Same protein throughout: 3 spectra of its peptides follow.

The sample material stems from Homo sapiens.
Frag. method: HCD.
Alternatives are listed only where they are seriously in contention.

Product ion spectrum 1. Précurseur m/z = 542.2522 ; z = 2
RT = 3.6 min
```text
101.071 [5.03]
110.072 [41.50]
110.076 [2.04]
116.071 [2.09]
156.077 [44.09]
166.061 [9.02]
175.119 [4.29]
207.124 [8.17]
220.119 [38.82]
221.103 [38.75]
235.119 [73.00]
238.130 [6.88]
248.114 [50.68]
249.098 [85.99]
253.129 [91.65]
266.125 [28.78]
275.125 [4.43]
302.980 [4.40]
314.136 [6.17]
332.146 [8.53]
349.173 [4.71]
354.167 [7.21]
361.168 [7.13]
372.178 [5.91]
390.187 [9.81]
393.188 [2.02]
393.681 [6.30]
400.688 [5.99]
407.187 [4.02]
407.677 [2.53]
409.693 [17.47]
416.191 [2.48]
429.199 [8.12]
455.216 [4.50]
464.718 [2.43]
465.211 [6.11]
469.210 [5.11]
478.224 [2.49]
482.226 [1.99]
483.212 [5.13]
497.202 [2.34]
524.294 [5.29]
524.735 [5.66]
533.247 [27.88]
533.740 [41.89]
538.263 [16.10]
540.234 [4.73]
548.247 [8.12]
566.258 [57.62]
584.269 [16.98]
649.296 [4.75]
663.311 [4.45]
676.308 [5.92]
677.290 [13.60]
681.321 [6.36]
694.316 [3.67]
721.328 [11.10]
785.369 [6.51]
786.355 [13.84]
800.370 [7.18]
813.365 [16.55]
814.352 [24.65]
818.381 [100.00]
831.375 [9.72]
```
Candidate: QHPHGHHPH - 99%
Assignments:
ion	m/z
y1	156.077
y2	253.129
y3	390.187
y5	584.269
y6	721.328
y6^2	361.168
y7	818.381
y7^2	409.693
y8^2	478.224
b2	266.125
b6	694.316
b7	831.375
b7^2	416.191
b8^2	464.718
y2-H2O	235.119
y3-H2O	372.178
b2-H2O	248.114
b2-NH3	249.098
b4-H2O	482.226
b4-NH3	483.212
b5-NH3	540.234
b6-H2O	676.308
b6-NH3	677.290
b7-H2O	813.365
b7-NH3	814.352
b7-H2O^2	407.187
b7-NH3^2	407.677
a1	101.071
a2	238.130
parent-H2O^2	533.247
parent-NH3^2	533.740
internal HH	275.125
internal HGH	332.146
internal HPHG	429.199
internal PHGHH	566.258
internal PHGHHP	663.311
imm H	110.072

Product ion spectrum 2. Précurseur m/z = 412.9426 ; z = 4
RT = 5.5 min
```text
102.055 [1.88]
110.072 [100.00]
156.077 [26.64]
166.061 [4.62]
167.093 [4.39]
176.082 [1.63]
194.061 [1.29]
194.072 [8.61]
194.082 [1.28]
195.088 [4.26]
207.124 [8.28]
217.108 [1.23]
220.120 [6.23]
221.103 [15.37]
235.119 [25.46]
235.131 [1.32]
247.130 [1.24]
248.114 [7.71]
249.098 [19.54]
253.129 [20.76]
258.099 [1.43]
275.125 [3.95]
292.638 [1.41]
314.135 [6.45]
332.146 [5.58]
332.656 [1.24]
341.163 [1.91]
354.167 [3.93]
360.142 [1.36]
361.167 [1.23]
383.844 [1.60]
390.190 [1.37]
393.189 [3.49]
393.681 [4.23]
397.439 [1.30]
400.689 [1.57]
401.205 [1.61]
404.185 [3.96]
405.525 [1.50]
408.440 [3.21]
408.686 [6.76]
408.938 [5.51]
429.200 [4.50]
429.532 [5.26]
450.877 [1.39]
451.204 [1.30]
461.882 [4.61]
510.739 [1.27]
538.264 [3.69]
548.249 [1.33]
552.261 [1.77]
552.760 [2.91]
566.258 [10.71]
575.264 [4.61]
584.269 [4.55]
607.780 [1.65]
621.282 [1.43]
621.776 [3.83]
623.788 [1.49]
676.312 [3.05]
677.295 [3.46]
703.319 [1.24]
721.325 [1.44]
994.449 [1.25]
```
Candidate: QHPHGHHPHGHHPH - 99%
Assignments:
ion	m/z
y1	156.077
y2	253.129
y3	390.190
y5	584.269
y5^2	292.638
y6	721.325
y6^2	361.167
y10^2	575.264
y10^3	383.844
y11^3	429.532
y12^3	461.882
y2-H2O	235.119
b2-H2O	248.114
b2-NH3	249.098
b6-H2O	676.312
b6-NH3	677.295
b11-H2O^2	621.282
b11-NH3^2	621.776
parent-H2O^4	408.440
parent-NH3^4	408.686
internal HG-CO	167.093
internal HG	195.088
internal HH-CO	247.130
internal HH	275.125
internal HGH	332.146
internal HPHG	429.200
internal PHGHH	566.258
imm H	110.072
parent-NH3^4 iso1	408.938

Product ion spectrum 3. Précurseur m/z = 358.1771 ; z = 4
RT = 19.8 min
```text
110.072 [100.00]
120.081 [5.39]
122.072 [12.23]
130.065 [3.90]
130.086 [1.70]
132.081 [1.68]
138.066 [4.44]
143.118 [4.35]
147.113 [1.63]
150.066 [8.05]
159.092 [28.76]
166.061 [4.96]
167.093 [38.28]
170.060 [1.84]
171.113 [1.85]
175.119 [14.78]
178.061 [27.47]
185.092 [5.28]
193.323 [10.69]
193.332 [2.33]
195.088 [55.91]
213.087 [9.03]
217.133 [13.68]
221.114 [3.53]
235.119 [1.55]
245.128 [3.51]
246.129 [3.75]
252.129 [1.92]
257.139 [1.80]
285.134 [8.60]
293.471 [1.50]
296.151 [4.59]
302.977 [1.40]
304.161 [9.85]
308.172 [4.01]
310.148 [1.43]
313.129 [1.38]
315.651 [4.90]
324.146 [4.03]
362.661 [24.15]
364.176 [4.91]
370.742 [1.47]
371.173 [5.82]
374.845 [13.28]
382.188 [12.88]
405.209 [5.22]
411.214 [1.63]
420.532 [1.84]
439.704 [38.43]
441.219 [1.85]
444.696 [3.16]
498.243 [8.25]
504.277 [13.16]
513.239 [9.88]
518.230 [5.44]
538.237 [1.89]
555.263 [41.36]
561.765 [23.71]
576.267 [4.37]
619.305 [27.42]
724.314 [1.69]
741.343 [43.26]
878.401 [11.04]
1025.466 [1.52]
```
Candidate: LGHPFHWGGHER - 99%
Assignments:
ion	m/z
y1	175.119
y2	304.161
y3	441.219
y3^2	221.114
y4	498.243
y5	555.263
y6	741.343
y6^2	371.173
y7	878.401
y7^2	439.704
y7^3	293.471
y8	1025.466
y8^2	513.239
y9^2	561.765
y9^3	374.845
y10^3	420.532
y10^4	315.651
b2	171.113
b3	308.172
y5-NH3	538.237
y6-NH3	724.314
y6-NH3^2	362.661
a2	143.118
internal GH-CO	167.093
internal GH	195.088
internal PF-CO	217.133
internal HP	235.119
internal PF	245.128
internal FH-CO	257.139
internal FH	285.134
internal HW-CO	296.151
internal HW	324.146
internal HPF	382.188
imm H	110.072
imm F	120.081
imm W	159.092

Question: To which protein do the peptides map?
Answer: Histidine-rich glycoprotein (HRG, P04196).

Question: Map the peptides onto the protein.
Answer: LGHPFHWGGHER (259-270), QHPHGHHPH (359-367), QHPHGHHPHGHHPH (379-392).

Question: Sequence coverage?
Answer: They cover 35 of 525 residues (7%).